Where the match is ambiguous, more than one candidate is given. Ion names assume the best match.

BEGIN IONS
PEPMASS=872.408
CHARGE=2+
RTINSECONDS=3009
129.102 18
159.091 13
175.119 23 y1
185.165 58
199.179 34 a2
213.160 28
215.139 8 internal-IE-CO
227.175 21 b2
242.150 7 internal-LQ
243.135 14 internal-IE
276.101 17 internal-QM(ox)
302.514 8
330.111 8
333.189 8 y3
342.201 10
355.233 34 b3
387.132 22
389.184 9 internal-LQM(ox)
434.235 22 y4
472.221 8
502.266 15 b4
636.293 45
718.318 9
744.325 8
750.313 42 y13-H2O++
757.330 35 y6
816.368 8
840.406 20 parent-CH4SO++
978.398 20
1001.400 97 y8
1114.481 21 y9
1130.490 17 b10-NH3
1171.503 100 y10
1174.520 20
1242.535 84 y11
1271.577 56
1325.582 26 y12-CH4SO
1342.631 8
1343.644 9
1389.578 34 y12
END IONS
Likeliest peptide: LLQM(ox)AGIEDC(cam)YTSAR
Posterior probability: 99%
Chemical formula: C72H118N20O26S2
Calculated mass: 1742.7968 Da
Intensity explained: 66%
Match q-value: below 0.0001
Protein's organism: Nasonia vitripennis
Neutral mass: 1742.801 Da

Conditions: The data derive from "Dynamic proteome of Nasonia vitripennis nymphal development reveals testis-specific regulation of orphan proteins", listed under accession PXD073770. This one is from Nasonia vitripennis. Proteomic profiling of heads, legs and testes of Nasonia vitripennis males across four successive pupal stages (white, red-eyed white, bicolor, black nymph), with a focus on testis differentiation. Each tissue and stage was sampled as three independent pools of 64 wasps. The digest was prepared with trypsin. Spectra from Q Exactive HF.